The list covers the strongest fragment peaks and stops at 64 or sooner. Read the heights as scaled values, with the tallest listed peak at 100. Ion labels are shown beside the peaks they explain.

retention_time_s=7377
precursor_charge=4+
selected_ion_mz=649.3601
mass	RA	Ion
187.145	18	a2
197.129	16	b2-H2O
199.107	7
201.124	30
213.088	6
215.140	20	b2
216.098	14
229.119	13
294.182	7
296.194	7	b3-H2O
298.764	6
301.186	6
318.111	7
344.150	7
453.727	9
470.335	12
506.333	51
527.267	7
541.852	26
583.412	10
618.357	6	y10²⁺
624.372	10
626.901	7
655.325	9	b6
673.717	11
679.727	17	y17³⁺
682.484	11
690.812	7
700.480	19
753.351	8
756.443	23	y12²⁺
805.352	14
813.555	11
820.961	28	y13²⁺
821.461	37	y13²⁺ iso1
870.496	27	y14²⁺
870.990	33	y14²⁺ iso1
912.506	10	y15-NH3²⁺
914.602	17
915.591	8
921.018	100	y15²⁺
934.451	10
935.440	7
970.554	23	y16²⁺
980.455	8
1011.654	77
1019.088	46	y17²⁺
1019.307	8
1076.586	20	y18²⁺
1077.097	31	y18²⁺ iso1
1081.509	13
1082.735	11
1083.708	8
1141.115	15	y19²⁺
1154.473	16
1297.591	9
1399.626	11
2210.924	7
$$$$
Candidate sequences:
1. LTVEDPVTVEYITRYIASLKQR, probability 90%
Modifications: none | Formula: C117H192N30O36 | Share of listed intensity explained: 48% | Backbone bonds with an ion: 10 of 21 | Taxon: Mus musculus | Measured neutral mass: 2593.411 Da | Residues the ladder does not order: L1-T2, Y11-I12, T13-R22

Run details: Material from Mus musculus was analysed. Proteolytic enzyme: trypsin. Which instrument and fragmentation? Orbitrap Exploris 480 and HCD.